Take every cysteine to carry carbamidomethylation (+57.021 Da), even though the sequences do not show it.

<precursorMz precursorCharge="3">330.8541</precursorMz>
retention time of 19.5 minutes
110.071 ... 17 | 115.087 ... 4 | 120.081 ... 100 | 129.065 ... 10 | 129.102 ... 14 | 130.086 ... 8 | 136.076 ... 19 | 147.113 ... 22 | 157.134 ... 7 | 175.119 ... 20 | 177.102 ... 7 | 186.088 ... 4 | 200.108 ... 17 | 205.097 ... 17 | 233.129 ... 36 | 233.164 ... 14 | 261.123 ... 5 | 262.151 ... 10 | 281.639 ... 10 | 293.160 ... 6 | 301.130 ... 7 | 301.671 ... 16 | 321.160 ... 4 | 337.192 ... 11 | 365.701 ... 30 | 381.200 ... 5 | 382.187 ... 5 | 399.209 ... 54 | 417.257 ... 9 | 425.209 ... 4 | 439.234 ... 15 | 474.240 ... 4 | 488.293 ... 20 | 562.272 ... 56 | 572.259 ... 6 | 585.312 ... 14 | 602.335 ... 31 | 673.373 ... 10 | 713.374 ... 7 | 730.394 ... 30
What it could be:
- LFGANANRK (prob. 99%)
Modifications: none
Calculated mass: 989.5407 Da
Precursor error: -0.2 ppm
Matched intensity: 58%
Backbone bonds with an ion: 7 of 8
Measured neutral mass: 989.540 Da
Order not shown by the fragments: N7-R8
Peak labels: immonium F = 120.081, int GA = 129.065, y1-H2O = 129.102, y1-NH3 = 130.086, y1 = 147.113, int FG-CO = 177.102, int AN = 186.088, int FG = 205.097, a2 = 233.164, y5-NH3²⁺ = 293.160, y5²⁺ = 301.671, y6²⁺ = 337.192, y7²⁺ = 365.701, y3 = 417.257, y8²⁺ = 439.234, y4 = 488.293, y5-NH3 = 585.312, y5 = 602.335, y6 = 673.373, y7-NH3 = 713.374, y7 = 730.394

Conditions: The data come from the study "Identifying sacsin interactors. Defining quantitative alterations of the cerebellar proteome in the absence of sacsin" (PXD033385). The study covers Homo sapiens and Mus musculus. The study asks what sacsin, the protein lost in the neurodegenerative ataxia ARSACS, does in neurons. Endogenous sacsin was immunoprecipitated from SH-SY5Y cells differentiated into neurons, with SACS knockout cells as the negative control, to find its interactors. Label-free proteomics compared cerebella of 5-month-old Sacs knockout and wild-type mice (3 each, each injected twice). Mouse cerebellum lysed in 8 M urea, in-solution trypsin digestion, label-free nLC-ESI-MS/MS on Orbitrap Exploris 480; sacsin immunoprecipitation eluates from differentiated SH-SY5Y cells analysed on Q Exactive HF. Conditions of this sample: strain: C57BL/6; material: cerebellum; genotype: wild type; extract: whole tissue lysate (8 M urea); method: Orbitrap Exploris 480. The sample was digested using trypsin. Fragmentation method: HCD.